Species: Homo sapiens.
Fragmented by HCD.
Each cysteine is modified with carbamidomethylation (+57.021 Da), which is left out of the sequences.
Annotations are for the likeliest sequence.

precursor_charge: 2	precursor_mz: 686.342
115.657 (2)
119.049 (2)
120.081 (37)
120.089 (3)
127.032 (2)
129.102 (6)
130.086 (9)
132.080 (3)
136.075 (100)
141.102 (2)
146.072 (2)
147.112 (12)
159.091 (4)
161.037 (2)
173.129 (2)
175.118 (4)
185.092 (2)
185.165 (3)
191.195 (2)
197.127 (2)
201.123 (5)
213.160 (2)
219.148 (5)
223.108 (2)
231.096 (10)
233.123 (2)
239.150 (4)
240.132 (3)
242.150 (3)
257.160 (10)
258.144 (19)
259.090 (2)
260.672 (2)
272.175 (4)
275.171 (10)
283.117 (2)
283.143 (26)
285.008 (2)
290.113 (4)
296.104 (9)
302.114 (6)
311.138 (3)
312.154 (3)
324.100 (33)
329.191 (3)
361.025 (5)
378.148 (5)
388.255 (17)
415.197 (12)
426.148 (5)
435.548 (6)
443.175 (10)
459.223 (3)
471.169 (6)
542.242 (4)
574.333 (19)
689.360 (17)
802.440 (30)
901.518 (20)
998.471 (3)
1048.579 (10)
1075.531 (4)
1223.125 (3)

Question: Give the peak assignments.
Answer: 120.081: immonium F; 129.102: y1-18; 130.086: y1-17; 136.075: immonium Y; 147.112: y1; 159.091: immonium W; 185.165: int VL-28; 213.160: int VL; 242.150: int LQ; 257.160: y2-18; 258.144: y2-17; 275.171: y2; 283.143: int YF-28; 296.104: a2; 302.114: int DW; 311.138: int YF; 324.100: b2; 388.255: y3; 415.197: int LDW; 443.175: a3; 471.169: b3; 574.333: y4; 689.360: y5; 802.440: y6; 901.518: y7; 1048.579: y8

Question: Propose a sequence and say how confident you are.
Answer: CYFVLDWLQK, probability 99%